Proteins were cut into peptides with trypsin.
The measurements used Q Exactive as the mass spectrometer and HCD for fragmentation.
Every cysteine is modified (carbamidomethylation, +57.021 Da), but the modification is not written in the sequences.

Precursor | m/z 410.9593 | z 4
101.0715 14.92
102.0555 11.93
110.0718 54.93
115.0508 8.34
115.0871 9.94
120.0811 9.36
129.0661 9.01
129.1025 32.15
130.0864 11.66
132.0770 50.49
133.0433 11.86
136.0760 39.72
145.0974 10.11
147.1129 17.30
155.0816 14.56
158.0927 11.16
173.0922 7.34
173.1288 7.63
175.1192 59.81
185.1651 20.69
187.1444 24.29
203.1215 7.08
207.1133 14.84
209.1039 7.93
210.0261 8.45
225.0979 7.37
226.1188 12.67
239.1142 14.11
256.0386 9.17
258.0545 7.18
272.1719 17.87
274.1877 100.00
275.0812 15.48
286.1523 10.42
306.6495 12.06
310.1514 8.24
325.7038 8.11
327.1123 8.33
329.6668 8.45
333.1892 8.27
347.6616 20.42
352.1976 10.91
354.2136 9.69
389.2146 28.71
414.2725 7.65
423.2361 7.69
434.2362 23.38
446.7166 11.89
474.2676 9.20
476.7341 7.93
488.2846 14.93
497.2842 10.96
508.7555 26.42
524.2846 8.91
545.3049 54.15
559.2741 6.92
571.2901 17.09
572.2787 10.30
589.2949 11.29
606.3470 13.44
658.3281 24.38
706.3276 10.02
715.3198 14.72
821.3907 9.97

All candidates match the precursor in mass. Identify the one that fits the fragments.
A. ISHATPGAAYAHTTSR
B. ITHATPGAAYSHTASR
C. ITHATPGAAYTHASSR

ITHATPGAAYSHTASR (B). Looking at matched b and y ions, we get 2 for A, 13 for B and 9 for C.

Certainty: high, 99%
Peaks accounted for:
175.12 y1
110.07 imm(H)
136.08 imm(Y)
658.33 y6
187.14 a2
434.24 y4
571.29 y5
226.12 int PGA
446.72 y8^2+
158.09 y1-NH3
352.20 b3
286.15 y5^2+
821.39 y7
524.28 b5
329.67 y6^2+
333.19 y3
310.15 int THA
423.24 b4
559.27 y11^2+